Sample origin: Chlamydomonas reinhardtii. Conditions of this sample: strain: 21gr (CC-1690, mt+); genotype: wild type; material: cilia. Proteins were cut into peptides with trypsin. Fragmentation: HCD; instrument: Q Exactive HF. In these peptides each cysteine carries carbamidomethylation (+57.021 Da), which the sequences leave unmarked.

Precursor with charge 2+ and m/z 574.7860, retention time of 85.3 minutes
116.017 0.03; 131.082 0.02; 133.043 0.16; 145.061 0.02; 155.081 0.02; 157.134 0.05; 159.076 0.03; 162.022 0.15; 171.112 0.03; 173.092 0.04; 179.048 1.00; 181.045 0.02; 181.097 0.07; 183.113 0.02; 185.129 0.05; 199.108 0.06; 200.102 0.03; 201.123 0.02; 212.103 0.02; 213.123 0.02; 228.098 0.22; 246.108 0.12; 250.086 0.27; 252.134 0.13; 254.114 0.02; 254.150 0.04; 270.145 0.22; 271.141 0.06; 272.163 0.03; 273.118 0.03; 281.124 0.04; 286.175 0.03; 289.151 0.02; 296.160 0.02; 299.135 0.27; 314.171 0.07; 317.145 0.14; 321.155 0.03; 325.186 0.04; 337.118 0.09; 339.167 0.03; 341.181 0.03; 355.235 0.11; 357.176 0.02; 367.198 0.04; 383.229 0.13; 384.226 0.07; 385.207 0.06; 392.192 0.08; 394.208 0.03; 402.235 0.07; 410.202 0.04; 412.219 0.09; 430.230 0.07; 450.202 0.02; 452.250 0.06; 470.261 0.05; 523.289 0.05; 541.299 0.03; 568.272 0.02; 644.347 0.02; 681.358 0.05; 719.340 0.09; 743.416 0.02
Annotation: y1+ 179.048, y2+ 250.086, y3+ 337.118, y4+ 450.202, y7+ 719.340, b2+ 145.061, b3+ 246.108, b4+ 317.145, b5+ 430.230, b3-H2O+ 228.098, b4-H2O+ 299.135, b5-H2O+ 412.219, b8-H2O+ 681.358, a4+ 289.151, a5+ 402.235, internal GT-CO 131.082, internal TA-H2O 155.081, internal AL-CO 157.134, internal GT 159.076, internal PT-CO 171.112, internal TA 173.092, internal PT-H2O 181.097, internal LS-H2O 183.113, internal AL 185.129, internal PT 199.108, internal LS 201.123, internal PTA-H2O 252.134, internal ALS-H2O 254.150, internal PTA 270.145, internal ALS 272.163, internal TAL 286.175, internal TALP 383.229, internal PTALS 470.261, internal PTALSA 541.299, Imm-C(cam) 133.043
Potential peptides:
  SGTALPTALSAC (99%)
PTMs: only the fixed ones
Precursor mass error: +2.7 ppm
Bonds covered: 8 of 11
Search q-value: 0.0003
Observed mass: 1147.557 Da
Termini: one end was not made by the enzyme
Order taken from the database: S1-G2, P6-A8